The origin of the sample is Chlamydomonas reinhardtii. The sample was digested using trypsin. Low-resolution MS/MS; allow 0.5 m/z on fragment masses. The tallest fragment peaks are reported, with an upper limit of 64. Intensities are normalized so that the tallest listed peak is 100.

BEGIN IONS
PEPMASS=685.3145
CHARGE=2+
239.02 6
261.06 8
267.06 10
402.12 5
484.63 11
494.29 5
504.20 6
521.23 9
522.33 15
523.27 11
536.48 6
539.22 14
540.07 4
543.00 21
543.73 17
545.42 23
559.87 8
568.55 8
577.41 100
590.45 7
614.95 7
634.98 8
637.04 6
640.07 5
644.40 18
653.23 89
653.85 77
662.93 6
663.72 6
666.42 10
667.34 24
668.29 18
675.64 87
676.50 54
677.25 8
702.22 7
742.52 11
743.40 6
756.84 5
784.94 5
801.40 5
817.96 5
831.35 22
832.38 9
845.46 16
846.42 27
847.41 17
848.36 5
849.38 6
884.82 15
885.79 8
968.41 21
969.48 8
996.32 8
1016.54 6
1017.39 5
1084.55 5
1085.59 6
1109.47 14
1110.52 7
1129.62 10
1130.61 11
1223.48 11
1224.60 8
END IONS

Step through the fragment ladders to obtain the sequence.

Precursor at m/z 685.3145 and 2+, hence neutral mass 1368.614 Da.

y ladder, read from the C-terminal end, beginning with water plus a proton (19.018):
y2 261.06: +242.04 = maybe E + L/I, or K/Q + N; order not shown
y4 521.23: +260.17 = maybe E + M, or F + L/I, or L/I + M(+15.99), or P + Y; order not shown
y5 668.29: +147.06 = a gap consistent with F, or M(+15.99)
y6 831.35: +163.06 = Y
y7 968.41: +137.06 = H
Final y -> MH+: 401.21 = an unread stretch

Starting from a proton (1.007), the b series reads from the N-terminus:
b 402.12: +401.11 = an unread stretch
b 539.22: +137.10 = H
b 702.22: +163.00 = Y
b 849.38: +147.16 = a gap consistent with F, or M(+15.99)
b 996.32: +146.94 = F
b 1109.47: +113.15 = L/I
b 1223.48: +114.01 = N
From the final b ion to the whole peptide (MH+ minus water): 128.13 = K/Q

These singly charged ions give only part of the sequence: [401.11 Da]HY[147.16 Da]FLN(K/Q). Mass does not tell L from I, so L stands for either.

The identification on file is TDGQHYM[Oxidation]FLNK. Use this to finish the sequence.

TDGQ weighs 401.155, for the gap of 401.11.
M[Oxidation] weighs 147.035, for the gap of 147.16.
The peptide's calculated mass is 1368.613 Da.

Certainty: 99%
Fragment annotation:
ion	m/z
y2	261.06
b4	402.12
y7^2+	484.63
y4-17	504.20
y4	521.23
b5	539.22
b5 isotope	540.07
y9^2+	577.41
y10^2+	634.98
y5	668.29
prec-17^2+	677.25
b6	702.22
y6	831.35
y6 isotope	832.38
b7	849.38
y7	968.41
y7 isotope	969.48
b8	996.32
b9	1109.47
b9 isotope	1110.52
b10	1223.48
b10 isotope	1224.60